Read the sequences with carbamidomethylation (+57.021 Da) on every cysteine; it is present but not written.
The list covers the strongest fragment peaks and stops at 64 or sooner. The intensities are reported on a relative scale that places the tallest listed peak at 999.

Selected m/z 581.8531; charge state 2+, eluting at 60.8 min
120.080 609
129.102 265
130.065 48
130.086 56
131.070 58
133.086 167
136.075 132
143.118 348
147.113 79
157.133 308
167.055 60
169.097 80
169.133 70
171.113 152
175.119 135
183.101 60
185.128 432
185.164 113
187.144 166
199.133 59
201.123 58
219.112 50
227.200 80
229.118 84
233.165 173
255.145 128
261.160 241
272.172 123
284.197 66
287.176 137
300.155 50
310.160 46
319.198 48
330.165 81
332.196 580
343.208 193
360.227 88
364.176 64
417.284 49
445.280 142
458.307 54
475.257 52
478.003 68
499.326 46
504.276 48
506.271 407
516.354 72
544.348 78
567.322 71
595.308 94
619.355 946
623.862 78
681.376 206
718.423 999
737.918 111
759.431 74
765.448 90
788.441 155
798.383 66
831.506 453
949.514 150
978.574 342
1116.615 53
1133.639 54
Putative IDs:
1) ALFLVIYAPR | confident
Formula: C58H91N13O12; Share of listed intensity explained: 63%; Organism: Drosophila melanogaster; Neutral mass: 1161.692 Da
Annotation: 175.119 y(1), 272.172 y(2), 343.208 y(3), 506.271 y(4), 619.355 y(5), 718.423 y(6), 831.506 y(7), 978.574 y(8), 185.128 b(2), 332.196 b(3), 445.280 b(4), 544.348 b(5), 255.145 y(2)-NH3, 157.133 a(2), 417.284 a(4), 516.354 a(5), 169.097 AP internal, 233.165 LF-CO internal, 261.160 LF internal, 360.227 FLV internal, 120.080 Imm-F, 136.075 Imm-Y

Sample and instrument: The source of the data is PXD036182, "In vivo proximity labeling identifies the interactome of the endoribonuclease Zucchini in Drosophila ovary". This one is from Drosophila melanogaster. Experimental condition: material: ovary; extract: streptavidin-enriched biotinylated peptides. Digestion protease: trypsin. The instrument in this experiment was Orbitrap Eclipse; ions were fragmented by HCD.